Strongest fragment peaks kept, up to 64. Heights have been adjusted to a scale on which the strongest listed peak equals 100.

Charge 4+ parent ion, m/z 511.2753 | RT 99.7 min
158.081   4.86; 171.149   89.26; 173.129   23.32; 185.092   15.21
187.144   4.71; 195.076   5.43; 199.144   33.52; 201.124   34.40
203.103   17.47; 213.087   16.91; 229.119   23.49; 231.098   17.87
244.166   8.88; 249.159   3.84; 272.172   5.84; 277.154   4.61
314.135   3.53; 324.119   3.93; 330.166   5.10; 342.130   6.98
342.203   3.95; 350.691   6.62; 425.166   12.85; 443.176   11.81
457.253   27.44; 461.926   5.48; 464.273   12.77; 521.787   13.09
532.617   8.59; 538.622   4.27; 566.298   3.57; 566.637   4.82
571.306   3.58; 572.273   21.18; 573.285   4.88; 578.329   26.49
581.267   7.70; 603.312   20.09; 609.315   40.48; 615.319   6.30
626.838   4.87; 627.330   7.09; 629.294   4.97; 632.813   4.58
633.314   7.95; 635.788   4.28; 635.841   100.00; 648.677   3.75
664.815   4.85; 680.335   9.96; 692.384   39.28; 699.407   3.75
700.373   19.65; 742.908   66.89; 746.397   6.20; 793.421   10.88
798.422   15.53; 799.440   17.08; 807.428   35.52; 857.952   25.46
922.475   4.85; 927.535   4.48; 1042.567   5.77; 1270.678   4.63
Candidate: VVETETIDLDKVKDGQPR - confident
Modifications: none | Molecular formula: C87H148N24O32 | Monoisotopic mass: 2041.0691 Da | Intensity explained: 72% | Observed mass: 2041.072 Da
Annotation: {"a2": 171.149, "b2": 199.144, "int VE-CO": 201.124, "int ET-CO": 203.103, "int ET-H2O": 213.087, "int VE": 229.119, "int ET": 231.098, "y2": 272.172, "int VET": 330.166, "int IDL": 342.203, "y6 2+": 350.691, "y4": 457.253, "y12 3+": 461.926, "y8 2+": 464.273, "y9 2+": 521.787, "y14 3+": 538.622, "y10 2+": 578.329, "y16 3+": 615.319, "y11-H2O 2+": 626.838, "y11-NH3 2+": 627.330, "y11 2+": 635.841, "y12 2+": 692.384, "y6": 700.373, "y13 2+": 742.908, "b14 2+": 793.421, "y14-H2O 2+": 798.422, "y7": 799.440, "y14 2+": 807.428, "y15 2+": 857.952, "y16 2+": 922.475, "y8": 927.535, "y9": 1042.567, "y11": 1270.678}

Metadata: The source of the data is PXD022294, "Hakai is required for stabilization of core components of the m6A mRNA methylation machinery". Taxon: Drosophila melanogaster. Recorded for this sample: strain: S2R+; material: cells; genotype: control knockdown (lacZ dsRNA). Protease for the digest: trypsin. Fragment spectra were generated by HCD and measured on Q Exactive Plus.